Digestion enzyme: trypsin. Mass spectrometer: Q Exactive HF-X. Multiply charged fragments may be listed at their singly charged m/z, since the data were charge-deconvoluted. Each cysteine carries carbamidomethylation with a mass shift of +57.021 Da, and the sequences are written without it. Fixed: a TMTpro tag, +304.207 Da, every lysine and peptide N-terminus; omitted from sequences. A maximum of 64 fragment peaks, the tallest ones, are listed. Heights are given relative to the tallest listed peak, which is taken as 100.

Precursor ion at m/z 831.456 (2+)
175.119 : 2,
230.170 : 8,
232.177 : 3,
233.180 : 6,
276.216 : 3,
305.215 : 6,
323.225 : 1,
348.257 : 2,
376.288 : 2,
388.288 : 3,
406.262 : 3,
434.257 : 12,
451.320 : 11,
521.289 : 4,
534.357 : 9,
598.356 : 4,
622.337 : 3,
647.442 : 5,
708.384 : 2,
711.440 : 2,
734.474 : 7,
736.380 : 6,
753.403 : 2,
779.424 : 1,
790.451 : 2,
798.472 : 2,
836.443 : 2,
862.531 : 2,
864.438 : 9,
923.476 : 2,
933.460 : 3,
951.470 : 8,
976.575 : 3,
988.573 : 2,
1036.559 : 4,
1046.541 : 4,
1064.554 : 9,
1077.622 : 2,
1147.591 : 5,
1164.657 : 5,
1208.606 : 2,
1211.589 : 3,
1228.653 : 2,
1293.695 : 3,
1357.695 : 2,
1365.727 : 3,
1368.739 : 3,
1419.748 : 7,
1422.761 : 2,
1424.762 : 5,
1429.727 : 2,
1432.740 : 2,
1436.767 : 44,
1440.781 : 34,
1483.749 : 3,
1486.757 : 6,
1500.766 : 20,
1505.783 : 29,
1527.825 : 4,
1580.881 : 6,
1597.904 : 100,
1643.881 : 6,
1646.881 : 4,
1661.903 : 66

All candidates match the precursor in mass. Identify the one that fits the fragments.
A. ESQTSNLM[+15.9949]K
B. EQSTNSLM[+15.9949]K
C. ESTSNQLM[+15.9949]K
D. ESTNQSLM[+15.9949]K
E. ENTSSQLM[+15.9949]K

Choice D, ESTNQSLM[+15.9949]K. The counts of b and y ions that match are 9 for A, 10 for B, 10 for C, 13 for D and 9 for E.

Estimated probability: 0.99
What each peak is:
| m/z | ion |
|---|---|
| 451.320 | y1 |
| 598.356 | y2 |
| 711.440 | y3 |
| 798.472 | y4 |
| 1228.653 | y8 |
| 434.257 | b1 |
| 521.289 | b2 |
| 622.337 | b3 |
| 736.380 | b4 |
| 864.438 | b5 |
| 951.470 | b6 |
| 1064.554 | b7 |
| 1211.589 | b8 |
| 534.357 | y2-CH4SO |
| 647.442 | y3-CH4SO |
| 734.474 | y4-CH4SO |
| 862.531 | y5-CH4SO |
| 976.575 | y6-CH4SO |
| 1077.622 | y7-CH4SO |
| 1164.657 | y8-CH4SO |
| 933.460 | b6-H2O |
| 1046.541 | b7-H2O |
| 1147.591 | b8-CH4SO |
| 406.262 | a1 |
| 708.384 | a4 |
| 836.443 | a5 |
| 923.476 | a6 |
| 1036.559 | a7 |
| 1661.903 | parent |
| 305.215 | whole tag |